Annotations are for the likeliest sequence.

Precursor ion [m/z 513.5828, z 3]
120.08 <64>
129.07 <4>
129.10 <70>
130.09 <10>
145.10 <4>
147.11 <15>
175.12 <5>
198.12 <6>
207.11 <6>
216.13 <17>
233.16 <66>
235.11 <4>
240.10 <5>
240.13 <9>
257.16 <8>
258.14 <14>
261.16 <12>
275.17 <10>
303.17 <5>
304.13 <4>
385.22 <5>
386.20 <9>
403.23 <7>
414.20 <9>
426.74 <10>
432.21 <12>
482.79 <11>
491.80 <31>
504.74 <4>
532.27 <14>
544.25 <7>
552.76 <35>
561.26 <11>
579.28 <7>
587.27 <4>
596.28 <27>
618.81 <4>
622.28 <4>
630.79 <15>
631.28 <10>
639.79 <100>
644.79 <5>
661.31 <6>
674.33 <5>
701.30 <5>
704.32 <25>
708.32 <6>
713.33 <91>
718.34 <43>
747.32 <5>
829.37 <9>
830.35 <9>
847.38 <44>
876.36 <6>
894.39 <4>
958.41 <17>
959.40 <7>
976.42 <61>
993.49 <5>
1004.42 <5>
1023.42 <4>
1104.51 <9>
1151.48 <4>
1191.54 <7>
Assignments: 147.11 y1 +K, 275.17 y2 +Q, 403.23 y3 +Q, 532.27 y4 +E, 661.31 y5 +E, 718.34 y6 +G, 847.38 y7 +E, 976.42 y8 +E, 1104.51 y9 +K, 552.76 y9++, 1191.54 y10 +S, 596.28 y10++, 639.79 y11++ +S, 713.33 y12++ +F, 261.16 b2 +IF, 129.10 y1-H2O, 130.09 y1-NH3, 257.16 y2-H2O, 258.14 y2-NH3, 385.22 y3-H2O, 386.20 y3-NH3, 701.30 y6-NH3, 829.37 y7-H2O, 830.35 y7-NH3, 958.41 y8-H2O, 959.40 y8-NH3, 544.25 y9-NH3++, 587.27 y10-H2O++, 630.79 y11-H2O++, 631.28 y11-NH3++, 704.32 y12-H2O++, 233.16 a2, 198.12 internal-SK-H2O, 207.11 internal-FS-CO, 216.13 internal-SK, 235.11 internal-FS, 303.17 internal-SSK, 432.21 internal-SSKE, 120.08 Imm-F
Peptide candidates:
* IFSSKEEGEEQQK (confidence 0.99)
Mods: none; Chemical formula: C65H103N17O26; Calculated monoisotopic mass: 1537.7260 Da; Matched intensity: 84%; Cleavages seen: 12 of 12; Species: Pisum sativum; Measured neutral mass: 1537.727 Da

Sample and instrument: Biological source: Lathyrus oleraceus. Sample details: material: chloroplast membrane fraction; extract: sucrose gradient membrane fraction, in-gel tryptic digest. Proteins were digested with trypsin. Measured on Orbitrap Eclipse.